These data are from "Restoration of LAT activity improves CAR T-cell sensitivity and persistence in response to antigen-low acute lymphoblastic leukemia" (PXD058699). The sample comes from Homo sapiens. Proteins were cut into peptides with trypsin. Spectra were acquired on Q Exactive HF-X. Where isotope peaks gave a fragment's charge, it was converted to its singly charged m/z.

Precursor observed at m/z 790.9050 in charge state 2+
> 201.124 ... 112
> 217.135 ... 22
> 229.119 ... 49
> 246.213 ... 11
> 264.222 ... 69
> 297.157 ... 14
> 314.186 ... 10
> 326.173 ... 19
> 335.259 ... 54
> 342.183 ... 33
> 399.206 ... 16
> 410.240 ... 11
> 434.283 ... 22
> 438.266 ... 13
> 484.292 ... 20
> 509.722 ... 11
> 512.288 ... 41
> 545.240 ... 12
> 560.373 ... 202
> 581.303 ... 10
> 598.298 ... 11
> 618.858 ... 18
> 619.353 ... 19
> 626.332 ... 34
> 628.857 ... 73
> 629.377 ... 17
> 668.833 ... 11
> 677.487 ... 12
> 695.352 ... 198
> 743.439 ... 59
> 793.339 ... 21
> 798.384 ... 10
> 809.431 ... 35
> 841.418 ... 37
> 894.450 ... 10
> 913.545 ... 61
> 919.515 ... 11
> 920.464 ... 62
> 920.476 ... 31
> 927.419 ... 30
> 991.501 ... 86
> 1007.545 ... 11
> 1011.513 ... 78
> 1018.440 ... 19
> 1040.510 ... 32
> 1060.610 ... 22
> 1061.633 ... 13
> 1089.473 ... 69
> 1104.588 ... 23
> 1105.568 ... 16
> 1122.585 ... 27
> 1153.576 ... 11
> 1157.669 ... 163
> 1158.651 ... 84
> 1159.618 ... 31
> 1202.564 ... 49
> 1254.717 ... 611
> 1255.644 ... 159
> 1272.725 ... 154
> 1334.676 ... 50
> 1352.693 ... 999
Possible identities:
  DLPPFGINS[Phospho]PQALK[Label:2H(4)] 0.99
Modifications: phosphorylation on S9 and a SILAC label on K14
Elemental formula: C69H106[2H]4N17O23P
Calculated mass: 1579.7949 Da
Matched intensity: 69%
Cleavages seen: 7 of 13
Protein's organism: Homo sapiens
Precursor neutral mass: 1579.795 Da
Peaks accounted for: 264.222 [y2] | 335.259 [y3] | 560.373 [y5] | 841.418 [y7] | 1011.513 [y9] | 1255.644 [y11] | 1352.693 [y12] | 229.119 [b2] | 326.173 [b3] | 246.213 [y2-H2O] | 743.439 [y7-H3PO4] | 913.545 [y9-H3PO4] | 1060.610 [y10-H3PO4] | 1157.669 [y11-H3PO4] | 1254.717 [y12-H3PO4] | 1334.676 [y12-H2O] | 201.124 [a2] | 297.157 [internal PQA] | 342.183 [internal PPF] | 399.206 [internal PPFG] | 410.240 [internal PQAL] | 512.288 [internal PPFGI] | 626.332 [internal PPFGIN]